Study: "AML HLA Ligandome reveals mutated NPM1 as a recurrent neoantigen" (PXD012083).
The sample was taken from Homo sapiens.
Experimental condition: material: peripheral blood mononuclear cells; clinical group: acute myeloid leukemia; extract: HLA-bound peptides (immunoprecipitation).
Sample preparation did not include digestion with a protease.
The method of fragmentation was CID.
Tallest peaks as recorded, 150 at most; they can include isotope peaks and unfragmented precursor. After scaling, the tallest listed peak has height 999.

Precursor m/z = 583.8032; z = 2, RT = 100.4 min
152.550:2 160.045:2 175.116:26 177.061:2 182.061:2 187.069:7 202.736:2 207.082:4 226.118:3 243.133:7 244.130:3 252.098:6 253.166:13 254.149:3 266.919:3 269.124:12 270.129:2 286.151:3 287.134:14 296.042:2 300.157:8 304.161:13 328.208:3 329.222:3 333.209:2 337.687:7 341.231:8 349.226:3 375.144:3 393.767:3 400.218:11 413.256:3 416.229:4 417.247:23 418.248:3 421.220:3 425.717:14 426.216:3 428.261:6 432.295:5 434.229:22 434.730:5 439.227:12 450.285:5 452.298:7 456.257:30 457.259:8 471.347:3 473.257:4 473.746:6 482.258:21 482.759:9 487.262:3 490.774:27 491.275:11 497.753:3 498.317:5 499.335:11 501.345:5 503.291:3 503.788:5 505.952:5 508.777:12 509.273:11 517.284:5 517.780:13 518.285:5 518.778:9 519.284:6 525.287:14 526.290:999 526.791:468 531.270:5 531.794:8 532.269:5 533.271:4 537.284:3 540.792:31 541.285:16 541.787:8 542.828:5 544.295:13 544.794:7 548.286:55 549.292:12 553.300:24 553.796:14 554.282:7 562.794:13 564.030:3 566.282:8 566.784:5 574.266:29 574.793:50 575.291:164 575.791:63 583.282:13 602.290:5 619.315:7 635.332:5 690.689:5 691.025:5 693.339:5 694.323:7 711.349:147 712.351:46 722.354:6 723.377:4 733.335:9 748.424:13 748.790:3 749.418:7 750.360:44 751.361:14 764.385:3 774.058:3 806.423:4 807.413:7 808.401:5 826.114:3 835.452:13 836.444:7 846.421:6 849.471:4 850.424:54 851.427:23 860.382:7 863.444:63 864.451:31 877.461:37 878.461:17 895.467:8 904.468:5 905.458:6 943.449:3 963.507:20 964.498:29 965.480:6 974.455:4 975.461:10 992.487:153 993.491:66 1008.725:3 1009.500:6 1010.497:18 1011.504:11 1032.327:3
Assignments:
* 304.161 = y2
* 417.247 = y3
* 548.286 = y4
* 711.349 = y5
* 434.229 = y6++
* 490.774 = y7++
* 526.290 = y8++
* 187.069 = b2
* 300.157 = b3
* 456.257 = b4
* 619.315 = b5
* 750.360 = b6
* 863.444 = b7
* 992.487 = b8
* 286.151 = y2-H2O
* 287.134 = y2-NH3
* 400.218 = y3-NH3
* 693.339 = y5-H2O
* 694.323 = y5-NH3
* 850.424 = y6-NH3
* 425.717 = y6-NH3++
* 963.507 = y7-NH3
* 482.258 = y7-NH3++
* 517.284 = y8-H2O++
* 517.780 = y8-NH3++
* 439.227 = b4-NH3
* 602.290 = b5-NH3
* 733.335 = b6-NH3
* 846.421 = b7-NH3
* 975.461 = b8-NH3
* 428.261 = a4
* 835.452 = a7
* 964.498 = a8
* 574.793 = precursor-H2O++
* 575.291 = precursor-NH3++
* 243.133 = int(IE)
* 341.231 = int(ALR)
* 418.248 = y3 M+1
* 426.216 = y6-NH3++ M+1
* 434.730 = y6++ M+1
* 457.259 = b4 M+1
* 482.759 = y7-NH3++ M+1
* 491.275 = y7++ M+1
* 518.285 = y8-NH3++ M+1
* 526.791 = y8++ M+1
* 549.292 = y4 M+1
* 575.791 = precursor-NH3++ M+1
* 712.351 = y5 M+1
* 751.361 = b6 M+1
* 851.427 = y6-NH3 M+1
* 864.451 = b7 M+1
* 993.491 = b8 M+1
ID: DALRYMIER
Certainty: 99%
Molecular formula: C50H83N15O15S | Calculated monoisotopic mass: 1165.5914 Da | Share of listed intensity explained: 81% | Backbone bonds with an ion: 8 of 8 | Protein: Lysine-specific demethylase 5B (KDM5B, Q9UGL1) | Position in protein: 1250-1258 | Species: Homo sapiens | Measured neutral mass: 1165.592 Da | Order not shown by the fragments: none